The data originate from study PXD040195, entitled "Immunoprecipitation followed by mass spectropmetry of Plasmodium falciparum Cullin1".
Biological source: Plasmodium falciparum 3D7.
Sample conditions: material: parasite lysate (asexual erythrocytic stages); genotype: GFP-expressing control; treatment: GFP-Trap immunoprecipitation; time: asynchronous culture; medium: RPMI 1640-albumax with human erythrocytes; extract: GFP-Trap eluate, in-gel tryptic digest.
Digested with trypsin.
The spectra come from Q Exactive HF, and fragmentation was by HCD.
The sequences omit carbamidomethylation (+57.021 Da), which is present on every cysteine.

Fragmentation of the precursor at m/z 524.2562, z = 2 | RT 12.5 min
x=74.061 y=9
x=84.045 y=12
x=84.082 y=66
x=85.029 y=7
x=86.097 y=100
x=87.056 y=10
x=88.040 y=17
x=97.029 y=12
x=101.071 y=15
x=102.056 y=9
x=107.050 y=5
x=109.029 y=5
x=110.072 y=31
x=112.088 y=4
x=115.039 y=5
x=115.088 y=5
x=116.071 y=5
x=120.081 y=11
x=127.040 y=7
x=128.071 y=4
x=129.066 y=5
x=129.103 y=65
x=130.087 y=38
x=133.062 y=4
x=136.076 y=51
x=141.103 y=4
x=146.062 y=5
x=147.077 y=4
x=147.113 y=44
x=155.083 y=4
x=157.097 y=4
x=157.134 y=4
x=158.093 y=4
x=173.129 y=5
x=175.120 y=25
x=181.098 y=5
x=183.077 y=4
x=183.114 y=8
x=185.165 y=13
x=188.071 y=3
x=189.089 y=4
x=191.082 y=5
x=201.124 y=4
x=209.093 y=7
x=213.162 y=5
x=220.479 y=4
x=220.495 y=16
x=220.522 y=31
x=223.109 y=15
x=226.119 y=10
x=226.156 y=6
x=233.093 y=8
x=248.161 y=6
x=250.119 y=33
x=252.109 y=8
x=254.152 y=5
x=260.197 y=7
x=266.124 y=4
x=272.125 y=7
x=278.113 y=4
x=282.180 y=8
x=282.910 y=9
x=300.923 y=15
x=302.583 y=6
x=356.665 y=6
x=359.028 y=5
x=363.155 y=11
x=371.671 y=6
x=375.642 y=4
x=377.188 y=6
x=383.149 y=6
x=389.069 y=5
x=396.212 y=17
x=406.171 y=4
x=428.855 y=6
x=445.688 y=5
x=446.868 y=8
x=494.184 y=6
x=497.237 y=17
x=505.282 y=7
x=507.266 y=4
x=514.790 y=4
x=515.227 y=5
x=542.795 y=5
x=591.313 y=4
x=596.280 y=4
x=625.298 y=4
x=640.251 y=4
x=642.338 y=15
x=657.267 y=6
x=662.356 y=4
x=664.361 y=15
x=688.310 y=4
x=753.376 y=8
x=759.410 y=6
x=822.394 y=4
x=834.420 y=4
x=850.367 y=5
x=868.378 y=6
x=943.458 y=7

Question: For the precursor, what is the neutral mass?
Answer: 1046.498 Da, obtained as 2 × (m/z − 1.00728).

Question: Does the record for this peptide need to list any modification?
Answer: No, none to report.

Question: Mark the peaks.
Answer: 86.097 = imm. L/I, 84.082 = imm. K-NH3, 129.103 = y1-H2O, 136.076 = imm. Y, 147.113 = y1, 130.087 = y1-NH3, 250.119 = a2, 110.072 = imm. H, 101.071 = imm. Q, 642.338 = y5, 84.045 = imm. Q-NH3, 87.056 = a1, 753.376 = y6-NH3, 260.197 = y2, 505.282 = y4, 383.149 = internal HNM, 377.188 = y6-NH3²⁺, 657.267 = b5, 406.171 = b3, 278.113 = b2, 640.251 = b5-NH3

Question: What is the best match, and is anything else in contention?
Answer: NYQHNMLK
P(correct): 95%

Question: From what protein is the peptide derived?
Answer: 26S proteasome regulatory subunit RPN9, putative (PF3D7_1030500, Q8IJA0), residues 279 to 286.

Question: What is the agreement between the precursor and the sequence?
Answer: Calculated m/z: 524.2557; error: +1.0 ppm.